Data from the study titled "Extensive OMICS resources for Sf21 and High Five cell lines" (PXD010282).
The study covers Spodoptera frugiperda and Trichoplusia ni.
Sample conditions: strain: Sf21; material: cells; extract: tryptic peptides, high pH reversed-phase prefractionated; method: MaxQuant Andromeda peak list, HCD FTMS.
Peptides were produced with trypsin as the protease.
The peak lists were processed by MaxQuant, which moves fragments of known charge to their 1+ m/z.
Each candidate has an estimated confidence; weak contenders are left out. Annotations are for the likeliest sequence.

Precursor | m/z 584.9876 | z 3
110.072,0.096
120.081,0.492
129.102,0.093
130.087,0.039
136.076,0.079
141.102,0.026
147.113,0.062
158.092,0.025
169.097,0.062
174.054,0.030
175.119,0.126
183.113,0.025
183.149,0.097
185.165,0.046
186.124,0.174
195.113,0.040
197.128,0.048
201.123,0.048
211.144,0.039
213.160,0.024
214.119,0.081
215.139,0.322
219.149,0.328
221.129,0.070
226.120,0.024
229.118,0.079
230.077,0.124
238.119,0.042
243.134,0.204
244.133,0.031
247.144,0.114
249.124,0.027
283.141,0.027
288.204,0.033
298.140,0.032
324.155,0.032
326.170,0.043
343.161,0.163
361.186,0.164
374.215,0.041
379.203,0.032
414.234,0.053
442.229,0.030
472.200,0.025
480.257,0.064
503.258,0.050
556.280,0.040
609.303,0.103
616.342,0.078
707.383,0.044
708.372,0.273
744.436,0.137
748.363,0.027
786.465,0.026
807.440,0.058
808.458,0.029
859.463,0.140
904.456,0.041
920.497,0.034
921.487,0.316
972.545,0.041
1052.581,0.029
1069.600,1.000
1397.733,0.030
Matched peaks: y(1) at 175.119; y(3) at 374.215; y(4) at 503.258; y(5) at 616.342; y(6) at 744.436; y(7) at 859.463; y(8) at 972.545; y(9) at 1069.600; y(12) at 1397.733; b(2) at 243.134; y(1)-NH3 at 158.092; y(9)-NH3 at 1052.581; a(2) at 215.139; int PID at 326.170; int LDN at 343.161; int LDNV at 442.229
Assignment: IELDNVPIDKLEQAR
Conf.: 0.99
Alternatives: none close
Formula: C76H129N21O26 | Precursor error: -0.5 ppm | Explained intensity: 39% | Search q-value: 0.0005 | From protein: SFRICE_008873 (SFRICE_008873, A0A2H1VGV3) | Organism: Spodoptera frugiperda